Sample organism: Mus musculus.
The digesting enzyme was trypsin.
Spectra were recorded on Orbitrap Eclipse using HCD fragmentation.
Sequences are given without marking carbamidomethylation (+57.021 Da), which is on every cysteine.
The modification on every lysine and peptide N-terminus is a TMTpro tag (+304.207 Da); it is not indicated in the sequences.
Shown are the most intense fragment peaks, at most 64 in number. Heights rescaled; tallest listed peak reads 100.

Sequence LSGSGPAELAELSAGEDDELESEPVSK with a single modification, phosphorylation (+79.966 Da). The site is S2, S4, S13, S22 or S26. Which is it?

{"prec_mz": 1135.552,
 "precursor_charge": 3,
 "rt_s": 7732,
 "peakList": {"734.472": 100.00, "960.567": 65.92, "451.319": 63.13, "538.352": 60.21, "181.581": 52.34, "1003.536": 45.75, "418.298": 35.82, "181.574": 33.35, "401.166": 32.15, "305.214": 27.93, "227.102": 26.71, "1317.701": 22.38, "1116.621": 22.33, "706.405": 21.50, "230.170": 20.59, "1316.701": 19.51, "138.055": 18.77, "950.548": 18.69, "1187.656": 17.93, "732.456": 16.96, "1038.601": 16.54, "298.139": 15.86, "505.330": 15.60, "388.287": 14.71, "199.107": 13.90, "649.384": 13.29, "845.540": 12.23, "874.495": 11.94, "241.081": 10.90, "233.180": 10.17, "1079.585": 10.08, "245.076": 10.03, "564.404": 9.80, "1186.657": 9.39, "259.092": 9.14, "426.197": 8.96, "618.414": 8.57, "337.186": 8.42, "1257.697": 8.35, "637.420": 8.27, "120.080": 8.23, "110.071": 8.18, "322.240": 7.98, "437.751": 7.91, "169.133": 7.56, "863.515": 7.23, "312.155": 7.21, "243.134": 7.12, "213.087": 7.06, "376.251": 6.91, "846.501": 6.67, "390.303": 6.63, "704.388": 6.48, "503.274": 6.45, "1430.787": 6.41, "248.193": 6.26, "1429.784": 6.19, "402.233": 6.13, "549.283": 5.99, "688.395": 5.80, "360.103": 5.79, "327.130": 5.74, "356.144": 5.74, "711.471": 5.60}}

Site = S13; peptide = LSGSGPAELAELS[Phospho]AGEDDELESEPVSK. The modification must be on S13, not on S4, to fit b5 at 706.405, b8 at 1003.536 and b9 at 1116.621. The observation of y6 at 950.548 and y7 at 1079.585 is consistent with S13 and inconsistent with S22. S13 accounts for b5 at 706.405, b8 at 1003.536 and b9 at 1116.621, which S2 cannot do.

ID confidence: high, 99%
Marked peaks: 199.11 (int(EP-CO)), 227.10 (int(EP)), 243.13 (int(EL)), 245.08 (int(ED)), 298.14 (int(PAE)), 305.21 (whole tag), 360.10 (int(EDD)), 390.30 (a1), 418.30 (b1), 451.32 (y1), 505.33 (b2), 538.35 (y2), 637.42 (y3), 649.38 (b4), 688.40 (b5-H2O), 706.41 (b5), 734.47 (y4), 846.50 (a7), 863.52 (y5), 874.50 (b7), 950.55 (y6), 1003.54 (b8), 1079.59 (y7), 1116.62 (b9), 1187.66 (b10), 1316.70 (b11), 1317.70 (b11 M+1), 1429.78 (b12), 1430.79 (b12 M+1)